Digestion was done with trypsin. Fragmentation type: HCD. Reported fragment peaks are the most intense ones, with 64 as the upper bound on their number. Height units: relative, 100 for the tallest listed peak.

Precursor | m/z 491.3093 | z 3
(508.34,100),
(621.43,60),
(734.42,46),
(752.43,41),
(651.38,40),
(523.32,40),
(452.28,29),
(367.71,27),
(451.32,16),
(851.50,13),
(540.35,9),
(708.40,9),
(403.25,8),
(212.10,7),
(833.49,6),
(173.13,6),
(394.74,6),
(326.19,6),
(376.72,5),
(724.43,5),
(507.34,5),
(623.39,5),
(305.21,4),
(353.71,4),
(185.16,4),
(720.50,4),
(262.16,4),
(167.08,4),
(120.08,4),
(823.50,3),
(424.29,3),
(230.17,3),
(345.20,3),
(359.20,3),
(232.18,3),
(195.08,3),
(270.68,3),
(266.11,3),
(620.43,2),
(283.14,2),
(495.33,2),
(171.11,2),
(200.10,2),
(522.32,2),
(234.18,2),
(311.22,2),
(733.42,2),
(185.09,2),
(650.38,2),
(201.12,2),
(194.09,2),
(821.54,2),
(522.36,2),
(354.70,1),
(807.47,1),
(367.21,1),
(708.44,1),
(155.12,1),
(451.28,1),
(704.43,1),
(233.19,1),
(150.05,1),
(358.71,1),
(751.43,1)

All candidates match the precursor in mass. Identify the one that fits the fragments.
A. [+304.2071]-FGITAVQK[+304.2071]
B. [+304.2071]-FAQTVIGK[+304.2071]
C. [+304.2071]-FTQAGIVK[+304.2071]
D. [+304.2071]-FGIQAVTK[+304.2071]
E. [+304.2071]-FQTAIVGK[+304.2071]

(B)
The b and y ions that match come to 2 for A, 11 for B, 4 for C, 2 for D and 5 for E.

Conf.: 0.99
Assignments: y1 +K[+304.2071] at 451.32 | y2 +G at 508.34 | y3 +I at 621.43 | y3 2+ at 311.22 | y4 +V at 720.50 | y5 +T at 821.54 | b1 +[+304.2071]-F at 452.28 | b2 +A at 523.32 | b3 +Q at 651.38 | b4 +T at 752.43 | b5 +V at 851.50 | b4-H2O at 734.42 | b5-H2O at 833.49 | a1 at 424.29 | a2 at 495.33 | a3 at 623.39 | a4 at 724.43 | a5 at 823.50 | int. IG at 171.11 | int. TV-CO at 173.13 | int. AQ at 200.10 | int. TV at 201.12 | F immonium at 120.08 | cleaved tag at 305.21